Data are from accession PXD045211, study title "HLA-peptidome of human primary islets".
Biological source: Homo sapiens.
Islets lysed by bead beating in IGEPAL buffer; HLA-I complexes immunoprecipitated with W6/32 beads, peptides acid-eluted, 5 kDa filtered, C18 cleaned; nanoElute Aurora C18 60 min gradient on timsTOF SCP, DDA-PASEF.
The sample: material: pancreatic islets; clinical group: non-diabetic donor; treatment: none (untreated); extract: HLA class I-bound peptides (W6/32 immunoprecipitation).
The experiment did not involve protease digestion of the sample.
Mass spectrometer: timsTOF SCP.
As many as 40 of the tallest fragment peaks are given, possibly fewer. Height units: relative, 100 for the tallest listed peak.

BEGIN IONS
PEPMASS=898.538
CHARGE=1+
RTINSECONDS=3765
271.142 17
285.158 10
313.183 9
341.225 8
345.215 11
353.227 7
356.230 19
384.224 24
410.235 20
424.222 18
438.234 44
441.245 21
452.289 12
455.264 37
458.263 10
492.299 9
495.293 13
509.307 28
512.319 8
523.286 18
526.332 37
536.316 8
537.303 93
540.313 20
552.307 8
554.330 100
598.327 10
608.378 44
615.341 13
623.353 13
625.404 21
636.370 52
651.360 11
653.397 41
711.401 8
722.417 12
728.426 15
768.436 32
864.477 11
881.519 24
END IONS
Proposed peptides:
1. GLLGNVVNI (confidence 99%)
Modified residues: none
Explained intensity: 63%
Bonds covered: 6 of 8
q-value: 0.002
Protein: ER degradation-enhancing alpha-mannosidase-like protein 1 (EDEM1, Q92611)
Location: 345-353
Precursor neutral mass: 897.531 Da
Residues whose order the peaks leave open: G1-L2, N8-I9
Interpreted peaks:
* 271.142 = internal GNV
* 285.158 = internal LGN
* 313.183 = internal NVV
* 341.225 = b(4)
* 345.215 = y(3)
* 384.224 = internal LGNV
* 438.234 = b(5)-NH3
* 455.264 = b(5)
* 526.332 = a(6)
* 536.316 = b(6)-H2O
* 537.303 = b(6)-NH3
* 554.330 = b(6)
* 598.327 = y(6)-NH3
* 615.341 = y(6)
* 625.404 = a(7)
* 636.370 = b(7)-NH3
* 653.397 = b(7)
* 711.401 = y(7)-NH3
* 728.426 = y(7)
* 881.519 = parent-NH3